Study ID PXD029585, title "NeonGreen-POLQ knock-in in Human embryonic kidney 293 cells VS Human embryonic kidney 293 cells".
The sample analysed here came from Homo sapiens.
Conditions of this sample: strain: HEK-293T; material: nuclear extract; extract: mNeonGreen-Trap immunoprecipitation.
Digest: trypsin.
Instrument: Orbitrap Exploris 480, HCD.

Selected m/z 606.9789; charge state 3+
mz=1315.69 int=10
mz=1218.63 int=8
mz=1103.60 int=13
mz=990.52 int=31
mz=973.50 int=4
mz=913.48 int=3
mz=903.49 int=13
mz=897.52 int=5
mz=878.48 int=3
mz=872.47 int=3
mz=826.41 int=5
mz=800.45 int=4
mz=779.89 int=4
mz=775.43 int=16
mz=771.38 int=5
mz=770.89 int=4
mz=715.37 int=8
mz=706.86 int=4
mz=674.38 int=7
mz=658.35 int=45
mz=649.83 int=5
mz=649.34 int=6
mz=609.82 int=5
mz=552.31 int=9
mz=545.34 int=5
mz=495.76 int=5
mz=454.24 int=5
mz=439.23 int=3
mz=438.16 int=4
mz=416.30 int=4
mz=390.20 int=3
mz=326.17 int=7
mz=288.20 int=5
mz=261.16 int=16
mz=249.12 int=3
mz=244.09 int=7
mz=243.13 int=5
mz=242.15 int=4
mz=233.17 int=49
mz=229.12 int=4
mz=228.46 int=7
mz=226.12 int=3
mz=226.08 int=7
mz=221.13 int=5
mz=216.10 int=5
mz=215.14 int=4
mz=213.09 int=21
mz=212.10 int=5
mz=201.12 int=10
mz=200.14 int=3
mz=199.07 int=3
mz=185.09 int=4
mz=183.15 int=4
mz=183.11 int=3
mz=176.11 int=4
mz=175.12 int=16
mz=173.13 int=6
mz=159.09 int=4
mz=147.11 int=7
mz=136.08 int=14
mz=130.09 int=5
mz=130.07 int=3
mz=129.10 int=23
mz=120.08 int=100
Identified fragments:
- y1, 175.12
- y2, 288.20
- y3, 416.30
- y4, 545.34
- y5, 674.38
- y6, 775.43
- y7, 903.49
- y8, 990.52
- y8 2+, 495.76
- y9, 1103.60
- y9 2+, 552.31
- y10, 1218.63
- y10 2+, 609.82
- y11, 1315.69
- y11 2+, 658.35
- y12 2+, 715.37
- y13 2+, 779.89
- b2, 261.16
- b3, 390.20
- y3-NH3 2+, 200.14
- y8-NH3, 973.50
- y11-H2O 2+, 649.34
- y11-NH3 2+, 649.83
- y12-NH3 2+, 706.86
- y13-H2O 2+, 770.89
- y13-NH3 2+, 771.38
- a2, 233.17
- internal LS-CO, 173.13
- internal LS-H2O, 183.11
- internal PD-CO, 185.09
- internal LS, 201.12
- internal NP, 212.10
- internal PD, 213.09
- internal LE-CO, 215.14
- internal SQ, 216.10
- internal EN-H2O, 226.08
- internal DL, 229.12
- internal LE, 243.13
- internal EN, 244.09
- internal PDL, 326.17
- Imm-F, 120.08
Proposed peptide: FLENPDLSQTEEKLR (secure)
PTMs: none
Theoretical neutral mass: 1817.9159 Da
Explained intensity: 80%
Cleavages seen: 13 of 14
From protein: Ribosome assembly protein METTL17, mitochondrial (METTL17, Q9H7H0)